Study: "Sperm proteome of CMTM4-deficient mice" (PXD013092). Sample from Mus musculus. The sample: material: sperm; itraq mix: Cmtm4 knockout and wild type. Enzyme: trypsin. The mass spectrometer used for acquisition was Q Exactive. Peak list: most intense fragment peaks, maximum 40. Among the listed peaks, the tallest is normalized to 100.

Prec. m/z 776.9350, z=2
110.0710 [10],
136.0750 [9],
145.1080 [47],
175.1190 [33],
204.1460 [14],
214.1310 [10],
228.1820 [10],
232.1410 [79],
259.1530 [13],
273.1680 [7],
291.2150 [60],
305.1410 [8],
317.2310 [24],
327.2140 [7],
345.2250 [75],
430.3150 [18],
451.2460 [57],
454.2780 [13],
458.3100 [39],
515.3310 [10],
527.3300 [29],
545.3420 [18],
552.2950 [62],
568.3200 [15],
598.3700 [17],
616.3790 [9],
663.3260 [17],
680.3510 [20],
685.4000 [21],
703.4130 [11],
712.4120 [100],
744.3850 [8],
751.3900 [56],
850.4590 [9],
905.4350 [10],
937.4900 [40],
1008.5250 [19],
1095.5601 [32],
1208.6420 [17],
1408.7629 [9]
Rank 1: [+144.1021]-SILSASVAQTC[+57.0215]K[+144.1021] (almost certain, 99%)
Formula: C60[13C]6H117N17[15N]2O21S
Explained intensity: 75%
Bonds covered: 11 of 11
Organism: Mus musculus
Order taken from the database: none
Peak annotations:
intact tag: 145.11
a1: 204.15
b1: 232.14
y1: 291.22
a2: 317.23
b2-H2O: 327.21
b2: 345.23
a3: 430.32
y2: 451.25
b3: 458.31
b4-H2O: 527.33
b4: 545.34
y3: 552.30
b5-H2O: 598.37
b5: 616.38
y4-NH3: 663.33
y4: 680.35
b6-H2O: 685.40
b6: 703.41
y5: 751.39
y6: 850.46
y7: 937.49
y8: 1008.53
y9: 1095.56
y10: 1208.64